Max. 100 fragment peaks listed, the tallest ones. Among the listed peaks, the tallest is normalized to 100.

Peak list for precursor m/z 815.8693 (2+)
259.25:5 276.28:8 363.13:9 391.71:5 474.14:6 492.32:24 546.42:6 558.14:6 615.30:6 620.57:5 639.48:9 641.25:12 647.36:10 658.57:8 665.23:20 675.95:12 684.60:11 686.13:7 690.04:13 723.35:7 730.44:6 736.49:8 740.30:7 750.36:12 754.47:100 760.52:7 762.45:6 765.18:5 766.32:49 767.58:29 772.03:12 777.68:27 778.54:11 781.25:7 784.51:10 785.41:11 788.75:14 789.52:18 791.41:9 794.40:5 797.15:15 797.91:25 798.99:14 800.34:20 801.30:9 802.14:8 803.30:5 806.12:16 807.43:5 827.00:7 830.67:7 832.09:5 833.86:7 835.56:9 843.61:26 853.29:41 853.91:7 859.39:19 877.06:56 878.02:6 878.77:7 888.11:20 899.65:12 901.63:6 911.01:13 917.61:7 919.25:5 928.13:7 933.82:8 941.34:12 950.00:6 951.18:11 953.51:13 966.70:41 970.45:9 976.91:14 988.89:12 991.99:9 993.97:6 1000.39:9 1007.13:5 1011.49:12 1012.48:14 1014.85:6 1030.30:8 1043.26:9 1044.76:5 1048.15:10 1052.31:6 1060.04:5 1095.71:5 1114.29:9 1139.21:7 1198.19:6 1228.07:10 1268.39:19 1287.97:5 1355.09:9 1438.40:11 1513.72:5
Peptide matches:
1. DFSDAELVDFESTR - 0.99
Modifications: none
Theoretical neutral mass: 1629.7158 Da
Precursor mass error: +5.0 ppm
Matched intensity: 31%
Bonds covered: 9 of 13
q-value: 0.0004
Protein's organism: Eubacterium maltosivorans
Precursor neutral mass: 1629.724 Da
Stretches of unproven order: D1-S3, D4-A5, T13-R14
Identified fragments:
ion	m/z
y2	276.28
y3	363.13
y4	492.32
y5	639.48
y6	754.47
y7	853.29
y8	966.70
y9	1095.71
y11++	641.25
b6	665.23
b8	877.06
b11	1268.39
y2-NH3	259.25
y4-H2O	474.14
b6-H2O	647.36
b8-H2O	859.39
b8 13C	878.02

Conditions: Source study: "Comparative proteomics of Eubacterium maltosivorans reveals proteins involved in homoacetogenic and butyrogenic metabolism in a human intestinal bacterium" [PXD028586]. The sample derives from Eubacterium maltosivorans. Enzyme: trypsin. Mass spectrometer LTQ Orbitrap, fragmentation CID. Fragment m/z values are accurate only to about 0.5.